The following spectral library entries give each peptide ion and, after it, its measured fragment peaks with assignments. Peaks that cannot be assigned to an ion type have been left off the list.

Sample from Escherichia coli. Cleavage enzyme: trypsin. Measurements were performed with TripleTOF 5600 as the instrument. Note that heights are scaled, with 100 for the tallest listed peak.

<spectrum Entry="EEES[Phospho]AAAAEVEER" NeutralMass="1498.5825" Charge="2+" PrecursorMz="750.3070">
<mz_values>433.210 532.267 661.313 732.358 803.398 874.423 1014.466</mz_values>
<intensity_values>30.0 40.2 20.0 100.0 72.7 60.0 20.0</intensity_values>
<annotation>"y3" "y4" "y5" "y6" "y7" "y8" "y10-H3PO4"</annotation>
</spectrum>
How sure: highly likely, 90%